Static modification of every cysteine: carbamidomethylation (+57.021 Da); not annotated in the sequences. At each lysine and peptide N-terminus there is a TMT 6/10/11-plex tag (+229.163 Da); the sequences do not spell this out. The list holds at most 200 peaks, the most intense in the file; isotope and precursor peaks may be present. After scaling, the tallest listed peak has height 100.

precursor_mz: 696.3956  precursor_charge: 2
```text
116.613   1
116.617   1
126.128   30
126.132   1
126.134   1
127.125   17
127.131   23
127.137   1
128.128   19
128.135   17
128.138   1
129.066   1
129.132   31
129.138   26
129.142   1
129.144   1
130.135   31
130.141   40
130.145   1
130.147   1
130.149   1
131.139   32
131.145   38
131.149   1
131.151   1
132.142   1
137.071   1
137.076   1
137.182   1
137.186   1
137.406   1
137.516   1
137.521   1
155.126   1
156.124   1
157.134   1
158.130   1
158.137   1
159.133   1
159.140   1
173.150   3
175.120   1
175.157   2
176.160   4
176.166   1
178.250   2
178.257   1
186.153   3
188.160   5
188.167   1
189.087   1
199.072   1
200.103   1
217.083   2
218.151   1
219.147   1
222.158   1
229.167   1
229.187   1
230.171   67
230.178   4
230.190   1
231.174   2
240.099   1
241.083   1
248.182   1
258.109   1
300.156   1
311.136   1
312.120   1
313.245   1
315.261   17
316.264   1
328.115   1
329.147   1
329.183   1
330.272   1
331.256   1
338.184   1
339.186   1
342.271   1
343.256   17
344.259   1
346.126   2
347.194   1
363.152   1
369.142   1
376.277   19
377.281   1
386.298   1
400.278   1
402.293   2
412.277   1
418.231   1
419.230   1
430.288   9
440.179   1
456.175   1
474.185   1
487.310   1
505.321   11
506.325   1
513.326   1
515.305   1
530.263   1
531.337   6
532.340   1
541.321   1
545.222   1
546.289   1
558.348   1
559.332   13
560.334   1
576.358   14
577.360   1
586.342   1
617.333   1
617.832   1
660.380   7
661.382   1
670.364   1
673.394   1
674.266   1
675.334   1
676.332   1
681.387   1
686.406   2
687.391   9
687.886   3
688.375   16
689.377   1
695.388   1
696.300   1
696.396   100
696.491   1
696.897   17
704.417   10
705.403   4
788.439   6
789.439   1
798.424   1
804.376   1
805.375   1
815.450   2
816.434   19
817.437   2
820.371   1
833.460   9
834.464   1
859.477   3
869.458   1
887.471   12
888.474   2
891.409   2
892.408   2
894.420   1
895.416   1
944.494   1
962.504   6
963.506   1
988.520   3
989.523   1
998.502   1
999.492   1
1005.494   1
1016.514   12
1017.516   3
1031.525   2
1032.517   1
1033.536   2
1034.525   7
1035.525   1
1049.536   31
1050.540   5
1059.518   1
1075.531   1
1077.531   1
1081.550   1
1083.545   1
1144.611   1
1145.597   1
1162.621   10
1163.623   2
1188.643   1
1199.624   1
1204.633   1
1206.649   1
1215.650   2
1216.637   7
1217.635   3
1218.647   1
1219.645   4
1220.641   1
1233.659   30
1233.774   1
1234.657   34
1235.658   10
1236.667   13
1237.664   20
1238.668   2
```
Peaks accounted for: tag reporter 126.128; tag reporter 126.132; tag reporter 126.134; tag reporter 127.125; tag reporter 127.131; tag reporter 127.137; tag reporter 128.128; tag reporter 128.135; tag reporter 128.138; tag reporter 129.132; tag reporter 129.138; tag reporter 129.142; tag reporter 129.144; tag reporter 130.135; tag reporter 130.141; tag reporter 130.145; tag reporter 130.147; tag reporter 131.139; tag reporter 131.145; tag reporter 131.149; tag reporter 131.151; int. SE-28 189.087; int. SE-18 199.072; int. QA 200.103; int. SE 217.083; whole tag 230.171; whole tag+i 231.174; int. EQ-18 240.099; int. EQ 258.109; int. EQA-18 311.136; a1 315.261; a1+i 316.264; int. SEE-18 328.115; int. EQA 329.147; b1 343.256; b1+i 344.259; int. SEE 346.126; y1 376.277; y1+i 377.281; a2 402.293; b2-18 412.277; b2 430.288; int. SEEQ 474.185; y2-18 487.310; y2 505.321; y2+i 506.325; a3 531.337; a3+i 532.340; b3-18 541.321; y3-18 558.348; b3 559.332; b3+i 560.334; y3 576.358; y3+i 577.360; a4 660.380; a4+i 661.382; b4-18 670.364; y4-18 686.406; prec-18^2 687.391; b4 688.375; b4+i 689.377; prec^2 696.396; prec^2+i 696.897; y4 704.417; a5 788.439; a5+i 789.439; b5-18 798.424; y5-18 815.450; b5 816.434; b5+i 817.437; y5 833.460; y5+i 834.464; a6 859.477; b6-18 869.458; b6 887.471; b6+i 888.474; y6-18 944.494; y6 962.504; y6+i 963.506; a7 988.520; a7+i 989.523; b7-18 998.502; b7-17 999.492; b7 1016.514; b7+i 1017.516; y7-18 1031.525; y7 1049.536; y7+i 1050.540
Call: ISEEQAEK
Conf.: firm, 99%
Formula: C54[13C]8H104N12[15N]2O21; Error: +4.1 ppm; Explained intensity: 77%; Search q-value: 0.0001; Protein: Peptidase U32 (Dhaf_0229, B8G0M8); Protein positions: 842-849; Taxon: Desulfitobacterium hafniense

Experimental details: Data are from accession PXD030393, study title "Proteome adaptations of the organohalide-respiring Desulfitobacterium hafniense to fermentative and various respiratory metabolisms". In terms of species, the sample is from Desulfitobacterium hafniense DCB-2. Sample details: strain: DCB-2; material: cells; extract: OFF-Gel peptide fraction; fraction: 01. The proteins had been digested by trypsin. The instrument was Orbitrap Fusion Lumos, and the fragmentation method was HCD.